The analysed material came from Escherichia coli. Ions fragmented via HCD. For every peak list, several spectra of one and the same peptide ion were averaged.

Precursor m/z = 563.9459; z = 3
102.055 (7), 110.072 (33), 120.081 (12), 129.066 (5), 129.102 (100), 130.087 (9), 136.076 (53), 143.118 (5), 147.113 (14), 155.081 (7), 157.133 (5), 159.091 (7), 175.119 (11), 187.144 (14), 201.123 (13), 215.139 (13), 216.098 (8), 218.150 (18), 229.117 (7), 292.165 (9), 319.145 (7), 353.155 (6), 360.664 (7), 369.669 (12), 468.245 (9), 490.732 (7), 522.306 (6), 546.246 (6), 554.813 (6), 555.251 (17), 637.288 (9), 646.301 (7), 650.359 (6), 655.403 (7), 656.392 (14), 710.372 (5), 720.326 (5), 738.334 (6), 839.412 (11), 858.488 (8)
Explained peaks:
y2 +KA 218.15
y4 +SY 468.25
y6 +EL 710.37
y7 +E 839.41
b2 +TN 216.10
b3 +H 353.16
b5 +FH 637.29
b5++ 319.15
b6 +T 738.33
b6++ 369.67
b8++ +IE 490.73
b9++ +E 555.25
y2-NH3 201.12
b6-H2O 720.33
b6-H2O++ 360.66
b9-H2O++ 546.25
b11-H2O++ 646.30
internal TI-CO 187.14
internal TI 215.14
internal YK 292.17
imm E 102.06
imm H 110.07
imm F 120.08
imm Y 136.08
ID: TNHFHTIEELSYKA
Confidence in the match: confident, 99%
Formula: C76H112N20O24; Intensity explained: 58%; Cleavages seen: 9 of 13; Source protein: ATP-dependent protease subunit HslV (hslV, P0A7B8); Organism: Escherichia coli